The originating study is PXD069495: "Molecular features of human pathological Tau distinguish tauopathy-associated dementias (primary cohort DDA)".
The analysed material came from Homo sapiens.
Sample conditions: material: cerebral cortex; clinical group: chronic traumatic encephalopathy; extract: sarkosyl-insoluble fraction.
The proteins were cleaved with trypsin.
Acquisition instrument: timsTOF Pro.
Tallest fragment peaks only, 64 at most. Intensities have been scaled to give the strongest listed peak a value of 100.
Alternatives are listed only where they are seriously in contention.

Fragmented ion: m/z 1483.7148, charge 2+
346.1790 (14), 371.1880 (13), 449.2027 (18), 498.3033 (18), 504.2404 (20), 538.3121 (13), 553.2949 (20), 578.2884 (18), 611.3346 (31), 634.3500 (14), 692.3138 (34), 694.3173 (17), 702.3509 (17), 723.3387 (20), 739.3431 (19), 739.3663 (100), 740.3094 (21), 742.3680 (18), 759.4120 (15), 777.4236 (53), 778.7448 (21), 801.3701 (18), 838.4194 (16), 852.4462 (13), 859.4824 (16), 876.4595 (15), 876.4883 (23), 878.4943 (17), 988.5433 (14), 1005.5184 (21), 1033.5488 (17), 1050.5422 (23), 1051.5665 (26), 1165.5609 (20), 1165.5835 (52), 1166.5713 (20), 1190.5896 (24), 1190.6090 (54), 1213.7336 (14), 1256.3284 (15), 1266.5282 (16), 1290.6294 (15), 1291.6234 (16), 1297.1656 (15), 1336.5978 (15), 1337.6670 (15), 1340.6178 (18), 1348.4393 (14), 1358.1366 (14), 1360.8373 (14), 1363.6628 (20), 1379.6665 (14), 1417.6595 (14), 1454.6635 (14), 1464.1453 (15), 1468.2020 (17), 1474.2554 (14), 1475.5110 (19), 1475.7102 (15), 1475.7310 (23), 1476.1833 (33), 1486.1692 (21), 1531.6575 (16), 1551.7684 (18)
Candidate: SSLTIQFVEGQFVDSYDPTIENTFTK, fairly high, 90%
Elemental formula: C134H200N30O46
Share of listed intensity explained: 31%
Bond coverage: 10 of 25
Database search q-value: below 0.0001
Protein: GTP-binding protein Rheb (RHEB, Q15382)
Organism: Homo sapiens
Order taken from the database: S1-F7, G10-Q11, V13-D14, S15-Y16, P18-T19, E21-K26
Fragment assignments:
371.1880	b4-H2O
449.2027	int(FVDS)
739.3663	y6
759.4120	b7-H2O
777.4236	b7
852.4462	y7
876.4883	b8
1005.5184	b9
1050.5422	y9
1165.5835	y10
1190.6090	b11
1337.6670	b12
1551.7684	b14